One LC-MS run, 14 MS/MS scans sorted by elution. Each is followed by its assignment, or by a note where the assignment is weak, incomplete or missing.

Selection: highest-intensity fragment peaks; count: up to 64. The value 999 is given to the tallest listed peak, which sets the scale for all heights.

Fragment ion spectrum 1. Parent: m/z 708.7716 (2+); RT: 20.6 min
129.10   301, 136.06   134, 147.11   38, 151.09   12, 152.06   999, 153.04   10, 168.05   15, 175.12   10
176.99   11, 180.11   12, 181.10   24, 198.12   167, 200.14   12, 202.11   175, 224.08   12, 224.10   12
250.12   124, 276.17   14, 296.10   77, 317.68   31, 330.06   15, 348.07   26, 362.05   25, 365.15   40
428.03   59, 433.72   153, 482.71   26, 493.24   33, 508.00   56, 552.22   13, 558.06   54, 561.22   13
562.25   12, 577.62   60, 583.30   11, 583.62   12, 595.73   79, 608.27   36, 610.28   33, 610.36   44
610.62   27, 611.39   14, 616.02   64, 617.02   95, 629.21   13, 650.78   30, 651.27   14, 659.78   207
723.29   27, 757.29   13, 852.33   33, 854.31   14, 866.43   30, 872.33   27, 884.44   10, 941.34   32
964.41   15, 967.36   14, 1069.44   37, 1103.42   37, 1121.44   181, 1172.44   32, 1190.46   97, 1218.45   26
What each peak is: -
Best candidate: unknown

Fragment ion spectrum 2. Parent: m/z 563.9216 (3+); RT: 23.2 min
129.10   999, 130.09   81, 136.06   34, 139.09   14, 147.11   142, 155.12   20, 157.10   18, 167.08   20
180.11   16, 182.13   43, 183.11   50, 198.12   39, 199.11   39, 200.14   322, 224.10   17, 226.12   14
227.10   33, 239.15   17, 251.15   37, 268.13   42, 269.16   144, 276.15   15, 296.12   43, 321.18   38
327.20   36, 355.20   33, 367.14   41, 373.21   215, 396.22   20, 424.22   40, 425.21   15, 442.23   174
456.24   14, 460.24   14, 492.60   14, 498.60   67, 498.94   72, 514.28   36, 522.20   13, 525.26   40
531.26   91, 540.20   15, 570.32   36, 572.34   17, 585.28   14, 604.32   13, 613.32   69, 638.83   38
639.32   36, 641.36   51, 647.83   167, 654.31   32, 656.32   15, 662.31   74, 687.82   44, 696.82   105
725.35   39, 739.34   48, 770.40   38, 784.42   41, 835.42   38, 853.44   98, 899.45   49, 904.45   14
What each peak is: b2-H2O at 182.13 | b2-NH3 at 183.11 | b2 at 200.14 | b3-H3PO4 at 269.16 | b3 at 367.14 | prec-H3PO4³⁺ at 531.26 | y12²⁺ at 662.31 | y13-H3PO4²⁺ at 696.82 | y7 at 739.34 | b8-H3PO4 at 853.44
Best candidate: KAS(+79.97)GQQDRPSGGEHR (confidence 0.45)

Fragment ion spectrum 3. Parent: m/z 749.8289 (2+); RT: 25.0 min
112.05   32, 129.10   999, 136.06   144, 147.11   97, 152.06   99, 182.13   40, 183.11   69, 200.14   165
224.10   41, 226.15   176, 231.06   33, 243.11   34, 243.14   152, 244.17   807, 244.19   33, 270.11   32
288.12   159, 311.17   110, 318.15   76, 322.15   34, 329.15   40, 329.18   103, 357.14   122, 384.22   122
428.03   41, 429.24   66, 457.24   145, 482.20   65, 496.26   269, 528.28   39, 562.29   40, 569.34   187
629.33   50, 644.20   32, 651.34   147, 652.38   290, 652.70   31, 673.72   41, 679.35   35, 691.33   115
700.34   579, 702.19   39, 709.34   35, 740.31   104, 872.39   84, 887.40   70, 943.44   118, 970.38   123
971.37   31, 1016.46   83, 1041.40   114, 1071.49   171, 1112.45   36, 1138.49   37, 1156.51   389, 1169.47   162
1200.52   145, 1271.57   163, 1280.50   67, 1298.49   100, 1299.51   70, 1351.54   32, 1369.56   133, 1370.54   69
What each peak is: -
Best candidate: no reliable match

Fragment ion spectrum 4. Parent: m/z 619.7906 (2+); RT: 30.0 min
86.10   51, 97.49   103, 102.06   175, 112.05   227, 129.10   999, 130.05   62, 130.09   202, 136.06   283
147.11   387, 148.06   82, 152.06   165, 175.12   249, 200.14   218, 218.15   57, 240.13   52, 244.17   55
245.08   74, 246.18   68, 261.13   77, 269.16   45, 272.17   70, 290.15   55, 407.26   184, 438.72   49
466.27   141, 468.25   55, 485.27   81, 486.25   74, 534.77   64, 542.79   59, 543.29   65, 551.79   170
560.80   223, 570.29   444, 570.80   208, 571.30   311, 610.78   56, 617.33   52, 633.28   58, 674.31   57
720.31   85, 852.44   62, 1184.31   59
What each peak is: -
Best candidate: unidentified

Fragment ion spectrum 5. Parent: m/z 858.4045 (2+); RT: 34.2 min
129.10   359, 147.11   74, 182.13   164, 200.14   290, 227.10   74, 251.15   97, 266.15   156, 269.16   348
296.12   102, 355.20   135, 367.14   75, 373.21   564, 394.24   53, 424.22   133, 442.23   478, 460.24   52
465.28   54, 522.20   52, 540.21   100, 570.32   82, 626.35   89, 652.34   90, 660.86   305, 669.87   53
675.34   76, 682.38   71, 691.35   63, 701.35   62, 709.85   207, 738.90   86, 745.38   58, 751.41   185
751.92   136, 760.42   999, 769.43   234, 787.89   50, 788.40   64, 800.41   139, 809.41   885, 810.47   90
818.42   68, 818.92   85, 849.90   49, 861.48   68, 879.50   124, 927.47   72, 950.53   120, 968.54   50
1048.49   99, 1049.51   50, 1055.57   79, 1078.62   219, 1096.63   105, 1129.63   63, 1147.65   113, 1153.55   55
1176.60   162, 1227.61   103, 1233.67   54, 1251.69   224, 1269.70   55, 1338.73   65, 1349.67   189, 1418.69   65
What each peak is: -
Best candidate: no confident match

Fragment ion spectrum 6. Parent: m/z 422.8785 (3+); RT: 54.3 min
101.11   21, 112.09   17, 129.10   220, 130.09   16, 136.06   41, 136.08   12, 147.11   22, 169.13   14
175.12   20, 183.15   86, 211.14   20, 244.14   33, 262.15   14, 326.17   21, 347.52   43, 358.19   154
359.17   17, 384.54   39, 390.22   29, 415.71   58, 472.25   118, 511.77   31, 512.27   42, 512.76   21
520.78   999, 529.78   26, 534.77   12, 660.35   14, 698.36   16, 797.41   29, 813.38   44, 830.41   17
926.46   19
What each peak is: -
Best candidate: no confident match

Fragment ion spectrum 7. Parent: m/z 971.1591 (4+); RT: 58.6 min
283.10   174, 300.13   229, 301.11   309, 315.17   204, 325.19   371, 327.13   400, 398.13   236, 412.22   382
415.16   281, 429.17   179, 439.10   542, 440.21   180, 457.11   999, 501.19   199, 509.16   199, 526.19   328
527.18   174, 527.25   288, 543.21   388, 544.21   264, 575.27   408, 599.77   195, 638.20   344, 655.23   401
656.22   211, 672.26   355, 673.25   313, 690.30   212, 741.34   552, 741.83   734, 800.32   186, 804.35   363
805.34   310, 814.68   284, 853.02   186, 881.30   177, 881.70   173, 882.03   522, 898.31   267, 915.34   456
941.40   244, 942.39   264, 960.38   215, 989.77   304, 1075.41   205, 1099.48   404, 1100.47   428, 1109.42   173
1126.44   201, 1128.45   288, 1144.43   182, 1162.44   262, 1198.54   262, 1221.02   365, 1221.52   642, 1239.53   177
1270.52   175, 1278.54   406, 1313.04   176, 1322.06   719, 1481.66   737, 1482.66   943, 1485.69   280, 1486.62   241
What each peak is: -
Best candidate: no peptide assigned

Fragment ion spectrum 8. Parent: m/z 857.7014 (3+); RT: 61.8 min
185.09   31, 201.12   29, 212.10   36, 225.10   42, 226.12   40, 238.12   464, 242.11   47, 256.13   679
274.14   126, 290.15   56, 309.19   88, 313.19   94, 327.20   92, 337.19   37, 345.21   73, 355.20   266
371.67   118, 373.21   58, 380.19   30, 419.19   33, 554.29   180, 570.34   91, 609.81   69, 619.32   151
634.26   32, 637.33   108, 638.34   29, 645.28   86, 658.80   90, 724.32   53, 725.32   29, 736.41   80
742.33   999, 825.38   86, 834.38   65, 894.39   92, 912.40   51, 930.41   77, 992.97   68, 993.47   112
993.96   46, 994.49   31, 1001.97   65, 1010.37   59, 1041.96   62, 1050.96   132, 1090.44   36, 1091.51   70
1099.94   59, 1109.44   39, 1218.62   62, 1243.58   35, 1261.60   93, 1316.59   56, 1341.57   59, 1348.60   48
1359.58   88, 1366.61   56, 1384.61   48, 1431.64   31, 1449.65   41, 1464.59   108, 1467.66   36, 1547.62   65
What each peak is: int(SP) at 185.09 | int(TV) at 201.12 | int(PGS) at 242.11 | b3-H2O at 256.13 | b3 at 274.14 | y2 at 290.15 | int(PSK) at 313.19 | a4 at 345.21 | b4-H2O at 355.20 | y6²⁺ at 371.67 | b4 at 373.21 | y3 at 419.19 | int(PGSPSK) at 554.29 | y5 at 645.28 | y6-H2O at 724.32 | y6 at 742.33 | y7-H3PO4 at 825.38 | y8-H3PO4 at 912.40 | y16-H3PO4²⁺ at 930.41 | y8 at 1010.37 | y19-H3PO4²⁺ at 1050.96 | y19²⁺ at 1099.94 | y9 at 1109.44 | y12-H3PO4 at 1366.61 | y12 at 1464.59 | y13-H3PO4 at 1547.62
Best candidate: ATTVPGSPSKT(+79.97)PEEVST(+79.97)PPEEDR (confidence 0.30); or ATTVPGSPS(+79.97)KTPEEVST(+79.97)PPEEDR (confidence 0.30); or ATTVPGS(+79.97)PSKTPEEVST(+79.97)PPEEDR (confidence 0.20); or ATTVPGSPSKT(+79.97)PEEVS(+79.97)TPPEEDR (confidence 0.05)
Localization is not certain.

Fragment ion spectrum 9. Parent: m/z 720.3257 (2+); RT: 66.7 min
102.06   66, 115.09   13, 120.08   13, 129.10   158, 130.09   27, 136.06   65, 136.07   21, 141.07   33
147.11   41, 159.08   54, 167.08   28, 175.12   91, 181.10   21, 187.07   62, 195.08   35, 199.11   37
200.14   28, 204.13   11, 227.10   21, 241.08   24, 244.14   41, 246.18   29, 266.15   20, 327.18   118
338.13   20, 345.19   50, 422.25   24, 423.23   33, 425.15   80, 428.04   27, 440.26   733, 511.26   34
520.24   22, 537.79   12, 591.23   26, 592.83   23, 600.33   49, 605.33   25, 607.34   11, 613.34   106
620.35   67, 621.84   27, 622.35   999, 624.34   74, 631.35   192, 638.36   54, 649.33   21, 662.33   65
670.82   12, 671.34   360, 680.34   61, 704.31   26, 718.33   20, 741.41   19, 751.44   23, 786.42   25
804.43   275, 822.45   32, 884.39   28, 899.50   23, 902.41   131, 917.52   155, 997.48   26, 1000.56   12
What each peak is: y1 at 175.12 | b2 at 244.14 | int(PPA) at 266.15 | b3-H3PO4 at 327.18 | y4-H2O at 422.25 | y4-NH3 at 423.23 | b3 at 425.15 | y4 at 440.26 | b5-H3PO4 at 511.26 | b5-H2O at 591.23 | y6-H3PO4 at 620.35 | b6-H3PO4 at 624.34 | prec-H3PO4²⁺ at 671.34 | b6-H2O at 704.31 | y6 at 718.33 | b8-H3PO4 at 902.41 | y9-H3PO4 at 917.52 | y9-H2O at 997.48
Best candidate: SRT(+79.97)PSLPT(+79.97)PPAR (confidence 0.80); or S(+79.97)RTPSLPT(+79.97)PPAR (confidence 0.10); or SRT(+79.97)PS(+79.97)LPTPPAR (confidence 0.05)
Localization is not certain.
Protein match: Microtubule-associated protein tau (MAPT, P57786)
Taxon: Macaca mulatta

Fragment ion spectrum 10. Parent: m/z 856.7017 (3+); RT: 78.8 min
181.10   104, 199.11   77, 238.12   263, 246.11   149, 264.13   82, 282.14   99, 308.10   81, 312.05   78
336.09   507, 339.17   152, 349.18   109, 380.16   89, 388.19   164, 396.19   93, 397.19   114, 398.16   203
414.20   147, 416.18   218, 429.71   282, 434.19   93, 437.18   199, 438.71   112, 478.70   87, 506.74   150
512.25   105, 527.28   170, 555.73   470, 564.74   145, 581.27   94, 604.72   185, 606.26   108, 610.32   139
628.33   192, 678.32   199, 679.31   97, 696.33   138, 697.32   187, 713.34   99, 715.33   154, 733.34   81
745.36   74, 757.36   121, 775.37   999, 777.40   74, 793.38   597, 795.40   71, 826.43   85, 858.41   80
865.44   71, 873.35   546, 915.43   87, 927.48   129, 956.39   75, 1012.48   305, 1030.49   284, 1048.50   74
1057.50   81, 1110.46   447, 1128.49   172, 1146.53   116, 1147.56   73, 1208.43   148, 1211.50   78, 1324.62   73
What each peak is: int(TP-H2O) at 181.10 | int(TP) at 199.11 | b3 at 246.11 | int(PPS-H2O) at 264.13 | int(PPS) at 282.14 | int(PGT(+79.97)) at 336.09 | y7-H3PO4²⁺ at 388.19 | int(PGSTA) at 414.20 | b5-H2O at 416.18 | b5 at 434.19 | y7²⁺ at 437.18 | y8-H3PO4²⁺ at 478.70 | int(PGSTAI) at 527.28 | y10-H3PO4²⁺ at 555.73 | y5-H3PO4 at 581.27 | y10²⁺ at 604.72 | y11-H3PO4²⁺ at 606.26 | y6-H3PO4 at 678.32 | b8-H2O at 715.33 | b8 at 733.34 | y7-H3PO4 at 775.37 | y7 at 873.35 | y8-H3PO4 at 956.39 | b12-H2O at 1057.50 | y10-H3PO4 at 1110.46 | b13-H2O at 1128.49 | b13 at 1146.53 | y10 at 1208.43 | y11-H3PO4 at 1211.50
Best candidate: SGTSTPTTPGSTAITPGT(+79.97)PPSYSS(+79.97)R (confidence 0.35); or SGTSTPTTPGSTAITPGT(+79.97)PPSYS(+79.97)SR (confidence 0.25); or SGTSTPTTPGSTAITPGT(+79.97)PPS(+79.97)YSSR (confidence 0.20); or SGTSTPTTPGSTAIT(+79.97)PGTPPS(+79.97)YSSR (confidence 0.05)
Localization is not certain.

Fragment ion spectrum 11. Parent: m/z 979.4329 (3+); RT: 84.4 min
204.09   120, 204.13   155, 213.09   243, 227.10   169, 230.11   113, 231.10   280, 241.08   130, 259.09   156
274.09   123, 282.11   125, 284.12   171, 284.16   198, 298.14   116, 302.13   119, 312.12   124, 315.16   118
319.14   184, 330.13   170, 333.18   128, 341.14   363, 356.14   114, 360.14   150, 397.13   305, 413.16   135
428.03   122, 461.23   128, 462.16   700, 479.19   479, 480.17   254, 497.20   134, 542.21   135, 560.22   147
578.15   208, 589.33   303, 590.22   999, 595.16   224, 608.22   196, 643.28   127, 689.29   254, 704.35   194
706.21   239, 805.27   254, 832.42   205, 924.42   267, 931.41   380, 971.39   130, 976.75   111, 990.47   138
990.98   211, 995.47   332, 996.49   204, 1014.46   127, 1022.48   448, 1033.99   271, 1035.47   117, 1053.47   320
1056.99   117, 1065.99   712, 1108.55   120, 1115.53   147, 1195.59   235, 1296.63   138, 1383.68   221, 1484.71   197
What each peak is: y2 at 204.13 | int(VSP) at 284.16 | y3-H2O at 315.16 | y3 at 333.18 | int(PDQ) at 341.14 | y4 at 461.23 | b5-H3PO4 at 497.20 | b5-NH3 at 578.15 | y5 at 589.33 | b5 at 595.16 | y6 at 704.35 | b6-NH3 at 706.21 | b7-NH3 at 805.27 | y7 at 832.42 | y8 at 995.47 | y18²⁺ at 1014.46 | y9 at 1108.55 | y10 at 1195.59 | y11 at 1296.63 | y12 at 1383.68 | y13 at 1484.71
Best candidate: QSS(+79.97)PDQVSPVSEMTSTSLYQDKQEGK (confidence 0.70); or QS(+79.97)SPDQVSPVSEMTSTSLYQDKQEGK (confidence 0.25)
Localization is not certain.

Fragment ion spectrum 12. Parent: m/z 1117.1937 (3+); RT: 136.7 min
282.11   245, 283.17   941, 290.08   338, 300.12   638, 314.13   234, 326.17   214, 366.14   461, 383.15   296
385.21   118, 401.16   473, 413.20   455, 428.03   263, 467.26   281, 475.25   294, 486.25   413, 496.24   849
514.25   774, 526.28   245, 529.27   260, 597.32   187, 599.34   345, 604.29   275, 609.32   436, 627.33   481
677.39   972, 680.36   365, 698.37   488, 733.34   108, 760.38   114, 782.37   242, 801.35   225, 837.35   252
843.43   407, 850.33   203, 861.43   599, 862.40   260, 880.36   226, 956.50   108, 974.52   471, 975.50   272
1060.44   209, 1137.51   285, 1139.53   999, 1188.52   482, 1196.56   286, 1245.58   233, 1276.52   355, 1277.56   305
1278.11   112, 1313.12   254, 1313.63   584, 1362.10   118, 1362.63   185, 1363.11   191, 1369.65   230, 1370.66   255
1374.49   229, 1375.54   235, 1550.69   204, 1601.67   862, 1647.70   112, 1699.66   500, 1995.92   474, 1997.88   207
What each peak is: int(PDS-H2O) at 282.11 | int(PGK) at 283.17 | int(PDS) at 300.12 | b3 at 314.13 | int(PEV) at 326.17 | b4-H2O at 383.15 | b4 at 401.16 | int(PDSL) at 413.20 | int(PGKPS) at 467.26 | y4 at 475.25 | a5 at 486.25 | b5-H2O at 496.24 | b5 at 514.25 | int(PDSLI) at 526.28 | int(PDSLIA) at 597.32 | a6 at 599.34 | y5 at 604.29 | b6-H2O at 609.32 | b6 at 627.33 | b7-H2O at 680.36 | b7 at 698.37 | y6 at 733.34 | y14-H3PO4²⁺ at 801.35 | b8-H2O at 843.43 | y14²⁺ at 850.33 | b8 at 861.43 | b9-H2O at 956.50 | b9 at 974.52 | y9-H3PO4 at 1060.44 | y21-H3PO4²⁺ at 1139.53 | y21²⁺ at 1188.52 | y11-H3PO4 at 1276.52 | y24-H3PO4²⁺ at 1313.12 | y24-H3PO4²⁺ iso1 at 1313.63 | y24²⁺ at 1362.10 | y11 at 1374.49 | y14-H3PO4 at 1601.67 | y14 at 1699.66
Best candidate: TPDSLIAYIPGKPSPIPEVSEES(+79.97)EEEEQAK (confidence 0.80); or TPDSLIAYIPGKPSPIPEVS(+79.97)EESEEEEQAK (confidence 0.05)
Localization is not certain.

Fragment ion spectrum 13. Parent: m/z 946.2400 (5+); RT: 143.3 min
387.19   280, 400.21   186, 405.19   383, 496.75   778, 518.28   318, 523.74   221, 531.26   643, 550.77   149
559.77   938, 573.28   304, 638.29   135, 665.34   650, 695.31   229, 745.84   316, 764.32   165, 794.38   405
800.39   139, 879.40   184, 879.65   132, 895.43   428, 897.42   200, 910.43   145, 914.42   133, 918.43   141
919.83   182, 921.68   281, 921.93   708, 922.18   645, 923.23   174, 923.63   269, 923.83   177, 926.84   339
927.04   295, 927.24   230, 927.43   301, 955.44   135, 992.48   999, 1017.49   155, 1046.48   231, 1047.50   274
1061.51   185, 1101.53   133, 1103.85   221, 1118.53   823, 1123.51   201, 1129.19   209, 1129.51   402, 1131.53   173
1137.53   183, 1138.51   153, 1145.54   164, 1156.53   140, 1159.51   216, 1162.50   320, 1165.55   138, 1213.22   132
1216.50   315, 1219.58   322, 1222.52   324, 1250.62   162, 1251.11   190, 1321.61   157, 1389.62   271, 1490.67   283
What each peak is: -
Best candidate: unassigned

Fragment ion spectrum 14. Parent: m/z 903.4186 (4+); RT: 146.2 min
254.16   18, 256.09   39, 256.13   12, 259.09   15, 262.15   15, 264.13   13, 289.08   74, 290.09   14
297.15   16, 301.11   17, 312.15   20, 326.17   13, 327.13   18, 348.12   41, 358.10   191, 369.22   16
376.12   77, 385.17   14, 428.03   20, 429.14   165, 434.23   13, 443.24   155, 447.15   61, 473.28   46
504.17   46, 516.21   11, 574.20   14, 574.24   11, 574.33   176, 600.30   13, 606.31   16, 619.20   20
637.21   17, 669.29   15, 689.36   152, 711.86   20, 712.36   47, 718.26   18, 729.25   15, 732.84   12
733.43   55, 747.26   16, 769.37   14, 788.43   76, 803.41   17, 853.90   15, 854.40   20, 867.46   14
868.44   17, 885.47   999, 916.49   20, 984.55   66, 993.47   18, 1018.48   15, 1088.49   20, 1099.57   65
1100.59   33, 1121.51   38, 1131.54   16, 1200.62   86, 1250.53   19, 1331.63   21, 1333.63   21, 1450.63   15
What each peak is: b2 at 289.08 | int(GQD) at 301.11 | int(DVP) at 312.15 | a3 at 348.12 | b3-H2O at 358.10 | b3 at 376.12 | b4-H2O at 429.14 | y9-H2O²⁺ at 434.23 | y9²⁺ at 443.24 | b4 at 447.15 | y5 at 473.28 | b5 at 504.17 | y6 at 574.33 | y7 at 689.36 | b7-H2O at 729.25 | b7 at 747.26 | y8 at 788.43 | y9-H2O at 867.46 | y9-NH3 at 868.44 | y9 at 885.47 | y10 at 984.55 | y11 at 1099.57 | y12 at 1200.62
Best candidate: (+42.01)-MDSAGQDINLNS(+79.97)PNKGLLSDSMTDVPVDTGVAAR (confidence 0.60); or (+42.01)-MDSAGQDINLNSPNKGLLS(+79.97)DSMTDVPVDTGVAAR (confidence 0.15); or (+42.01)-MDSAGQDINLNSPNKGLLSDS(+79.97)MTDVPVDTGVAAR (confidence 0.15)
Localization is not certain.

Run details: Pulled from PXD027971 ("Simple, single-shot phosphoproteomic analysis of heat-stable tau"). Species in the dataset: Macaca mulatta and Rattus norvegicus. Experimental condition: material: dorsolateral prefrontal cortex; time: 28.6 years of age; age group: aged; extract: heat-stable fraction, TiO2 phosphopeptide enrichment. Proteins were proteolysed with trypsin. The instrument used was Q Exactive.